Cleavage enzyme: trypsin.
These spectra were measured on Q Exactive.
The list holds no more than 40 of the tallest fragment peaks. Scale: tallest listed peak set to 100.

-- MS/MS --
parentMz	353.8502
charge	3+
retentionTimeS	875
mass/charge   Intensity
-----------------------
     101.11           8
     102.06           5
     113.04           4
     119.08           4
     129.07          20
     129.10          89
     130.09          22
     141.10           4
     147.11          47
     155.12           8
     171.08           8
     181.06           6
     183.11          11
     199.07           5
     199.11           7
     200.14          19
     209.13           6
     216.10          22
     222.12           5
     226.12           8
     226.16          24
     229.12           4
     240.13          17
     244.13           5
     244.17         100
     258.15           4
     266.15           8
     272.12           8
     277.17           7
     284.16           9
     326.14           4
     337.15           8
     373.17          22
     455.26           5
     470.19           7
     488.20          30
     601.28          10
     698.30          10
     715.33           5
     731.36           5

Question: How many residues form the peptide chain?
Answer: Number of residues: 9.

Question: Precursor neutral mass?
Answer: Multiplying (m/z − 1.00728) by 3 gives a neutral mass of 1058.529 Da.

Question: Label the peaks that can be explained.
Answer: y2 = 244.17; y1-H2O = 129.10; y1 = 147.11; internal DEKD = 488.20; y2-H2O = 226.16; internal DEK = 373.17; y1-NH3 = 130.09; b2 = 216.10; K immonium = 101.11; y6 = 731.36; b2-NH3 = 199.07; E immonium = 102.06

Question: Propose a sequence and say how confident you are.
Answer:
1) TNIDEKDPK, probability 99%